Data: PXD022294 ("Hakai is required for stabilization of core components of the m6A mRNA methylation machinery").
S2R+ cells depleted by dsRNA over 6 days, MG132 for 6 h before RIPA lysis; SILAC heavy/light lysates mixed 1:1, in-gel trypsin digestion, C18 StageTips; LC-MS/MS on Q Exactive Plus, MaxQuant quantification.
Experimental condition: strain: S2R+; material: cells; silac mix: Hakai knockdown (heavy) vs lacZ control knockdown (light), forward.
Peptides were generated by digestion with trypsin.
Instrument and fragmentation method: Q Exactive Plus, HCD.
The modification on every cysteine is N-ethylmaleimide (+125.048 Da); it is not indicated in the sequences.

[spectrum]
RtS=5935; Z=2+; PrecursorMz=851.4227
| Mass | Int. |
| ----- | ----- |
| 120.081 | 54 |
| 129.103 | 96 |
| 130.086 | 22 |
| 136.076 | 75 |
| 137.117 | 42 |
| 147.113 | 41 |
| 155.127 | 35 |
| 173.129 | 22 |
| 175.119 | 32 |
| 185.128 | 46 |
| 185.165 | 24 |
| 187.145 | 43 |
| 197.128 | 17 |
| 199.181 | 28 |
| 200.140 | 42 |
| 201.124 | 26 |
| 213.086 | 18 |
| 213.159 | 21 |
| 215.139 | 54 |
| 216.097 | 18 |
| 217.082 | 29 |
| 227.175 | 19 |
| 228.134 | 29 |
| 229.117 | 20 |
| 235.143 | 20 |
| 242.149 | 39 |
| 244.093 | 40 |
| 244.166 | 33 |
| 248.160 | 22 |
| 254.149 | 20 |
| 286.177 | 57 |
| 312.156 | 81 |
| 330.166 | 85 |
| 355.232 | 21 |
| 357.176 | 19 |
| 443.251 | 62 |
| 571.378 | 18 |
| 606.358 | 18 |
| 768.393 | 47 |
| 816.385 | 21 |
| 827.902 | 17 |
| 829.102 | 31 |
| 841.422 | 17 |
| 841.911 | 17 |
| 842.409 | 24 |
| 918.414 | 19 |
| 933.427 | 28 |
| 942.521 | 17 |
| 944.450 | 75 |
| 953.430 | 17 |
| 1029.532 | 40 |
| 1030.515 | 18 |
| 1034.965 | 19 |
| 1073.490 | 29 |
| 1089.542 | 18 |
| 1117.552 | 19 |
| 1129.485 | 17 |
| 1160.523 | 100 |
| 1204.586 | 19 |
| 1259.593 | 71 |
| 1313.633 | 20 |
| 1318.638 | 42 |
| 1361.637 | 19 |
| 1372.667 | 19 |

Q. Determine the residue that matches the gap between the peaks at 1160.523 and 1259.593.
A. gap=99.070; residue=valine (V); residue mass=99.068

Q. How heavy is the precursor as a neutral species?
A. 1700.831 Da, obtained as 2 × (m/z − 1.00728).

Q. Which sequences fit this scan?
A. DTIIVSEGANTMDIGR(+10.01), secure

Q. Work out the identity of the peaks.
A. y1 185.13, y2 242.15, y3 355.23, y7 816.39, y9 944.45, y10 1073.49, y11 1160.52, y12 1259.59, y13 1372.67, b2 217.08, b3 330.17, b4 443.25, b3-18 312.16, precursor-18^2 842.41